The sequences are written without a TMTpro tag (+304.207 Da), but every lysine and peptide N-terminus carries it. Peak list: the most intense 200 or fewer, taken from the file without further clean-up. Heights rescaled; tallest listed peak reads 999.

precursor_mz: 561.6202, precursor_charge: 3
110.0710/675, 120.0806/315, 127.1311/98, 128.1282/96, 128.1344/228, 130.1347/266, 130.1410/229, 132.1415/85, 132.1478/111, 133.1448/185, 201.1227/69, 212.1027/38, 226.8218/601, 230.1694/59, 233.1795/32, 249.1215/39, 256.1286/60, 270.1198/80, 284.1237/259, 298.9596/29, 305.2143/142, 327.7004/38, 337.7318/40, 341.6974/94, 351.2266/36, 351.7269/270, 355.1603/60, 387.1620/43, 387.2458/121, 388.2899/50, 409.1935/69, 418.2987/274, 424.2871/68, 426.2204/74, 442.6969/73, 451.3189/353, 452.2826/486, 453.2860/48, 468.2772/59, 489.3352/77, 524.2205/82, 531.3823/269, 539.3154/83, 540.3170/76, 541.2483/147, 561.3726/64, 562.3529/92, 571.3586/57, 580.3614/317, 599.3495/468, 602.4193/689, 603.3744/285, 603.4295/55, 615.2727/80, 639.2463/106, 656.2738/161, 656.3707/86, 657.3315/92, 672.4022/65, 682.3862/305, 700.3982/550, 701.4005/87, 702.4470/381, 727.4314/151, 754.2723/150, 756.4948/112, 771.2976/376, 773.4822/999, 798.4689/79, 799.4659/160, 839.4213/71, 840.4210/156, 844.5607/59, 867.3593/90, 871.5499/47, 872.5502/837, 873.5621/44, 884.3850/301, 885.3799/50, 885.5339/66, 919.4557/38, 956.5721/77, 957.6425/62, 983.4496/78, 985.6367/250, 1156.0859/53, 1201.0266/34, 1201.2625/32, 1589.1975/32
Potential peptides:
  FFTVLDDDRHN: 0.99
Modifications: only the fixed ones | Chemical formula: C69[13C]7H112N18[15N]2O23 | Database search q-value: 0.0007 | Measured neutral mass: 1681.839 Da
Labelled peaks: y2 = 270.1198, y3 = 426.2204, y4 = 541.2483, y5 = 656.2738, y6 = 771.2976, y7 = 884.3850, y7(2+) = 442.6969, y8 = 983.4496, b1 = 452.2826, b2 = 599.3495, b3 = 700.3982, b4 = 799.4659, y3-NH3 = 409.1935, y4-NH3 = 524.2205, y5-NH3 = 639.2463, y6-NH3 = 754.2723, y7-NH3 = 867.3593, b3-H2O = 682.3862, a1 = 424.2871, a2 = 571.3586, a3 = 672.4022, DDR internal = 387.1620, immonium H = 110.0710, immonium F = 120.0806, intact tag = 305.2143, reporter ion = 127.1311, reporter ion = 128.1282, reporter ion = 128.1344, reporter ion = 130.1347, reporter ion = 130.1410, reporter ion = 132.1415, reporter ion = 132.1478, reporter ion = 133.1448, b1 M+1 = 453.2860, b3 M+1 = 701.4005

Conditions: Proteolysis: trypsin. What were the spectra measured on? Orbitrap Fusion Lumos.